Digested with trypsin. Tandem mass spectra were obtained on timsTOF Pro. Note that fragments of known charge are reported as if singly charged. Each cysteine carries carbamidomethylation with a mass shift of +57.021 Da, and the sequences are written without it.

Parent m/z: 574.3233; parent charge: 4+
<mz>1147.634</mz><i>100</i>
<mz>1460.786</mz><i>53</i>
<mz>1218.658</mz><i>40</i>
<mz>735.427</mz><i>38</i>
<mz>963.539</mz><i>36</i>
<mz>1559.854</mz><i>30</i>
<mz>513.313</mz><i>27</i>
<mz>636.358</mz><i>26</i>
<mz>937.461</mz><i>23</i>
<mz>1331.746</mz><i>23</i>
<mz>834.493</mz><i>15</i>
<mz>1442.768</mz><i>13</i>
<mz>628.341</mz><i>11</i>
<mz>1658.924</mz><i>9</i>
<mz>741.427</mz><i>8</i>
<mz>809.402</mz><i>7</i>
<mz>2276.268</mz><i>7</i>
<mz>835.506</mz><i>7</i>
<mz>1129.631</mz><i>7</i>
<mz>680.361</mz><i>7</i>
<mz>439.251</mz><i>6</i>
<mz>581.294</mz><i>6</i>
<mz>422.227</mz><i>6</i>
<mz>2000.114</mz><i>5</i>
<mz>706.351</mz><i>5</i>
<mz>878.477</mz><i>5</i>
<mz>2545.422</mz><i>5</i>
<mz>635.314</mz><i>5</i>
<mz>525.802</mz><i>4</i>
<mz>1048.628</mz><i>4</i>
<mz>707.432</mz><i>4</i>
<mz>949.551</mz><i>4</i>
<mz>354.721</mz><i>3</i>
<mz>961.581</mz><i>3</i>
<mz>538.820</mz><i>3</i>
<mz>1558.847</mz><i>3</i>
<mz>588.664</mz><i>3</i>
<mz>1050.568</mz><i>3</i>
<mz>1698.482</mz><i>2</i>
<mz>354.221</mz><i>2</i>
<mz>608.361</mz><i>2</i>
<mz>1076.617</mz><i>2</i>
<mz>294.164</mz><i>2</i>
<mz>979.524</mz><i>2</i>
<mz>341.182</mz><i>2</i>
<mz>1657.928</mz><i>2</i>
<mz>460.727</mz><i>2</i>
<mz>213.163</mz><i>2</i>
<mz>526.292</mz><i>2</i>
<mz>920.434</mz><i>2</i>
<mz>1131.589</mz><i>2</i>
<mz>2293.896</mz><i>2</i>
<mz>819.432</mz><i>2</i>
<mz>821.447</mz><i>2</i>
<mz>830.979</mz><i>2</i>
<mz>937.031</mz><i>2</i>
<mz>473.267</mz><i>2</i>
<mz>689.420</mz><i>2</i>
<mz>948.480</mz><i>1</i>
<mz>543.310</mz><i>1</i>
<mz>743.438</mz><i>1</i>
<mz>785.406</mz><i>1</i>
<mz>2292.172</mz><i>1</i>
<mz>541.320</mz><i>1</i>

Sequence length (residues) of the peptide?
Peptide length = 19 residues.

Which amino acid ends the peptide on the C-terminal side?
Residue: arginine (R).

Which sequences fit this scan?
- RHQK[+86.0368]VVEIAPATHLDPQLR (confidence 90%)

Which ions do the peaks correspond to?
y4	513.31
y5	628.34
y6	741.43
y7	878.48
y8	979.52
y9	1050.57
y10	1147.63
y11	1218.66
y12	1331.75
y13	1460.79
y14	1559.85
y15	1658.92
y16++	937.03
b2	294.16
b3	422.23
b4	636.36
b5	735.43
b6	834.49
b7	963.54
b8	1076.62
b8++	538.82
b11+++	439.25
y13-H2O	1442.77
y15-NH3++	821.45
b7-H2O++	473.27
a4	608.36
a5	707.43
a8	1048.63
internal APAT	341.18
internal PATHLD	635.31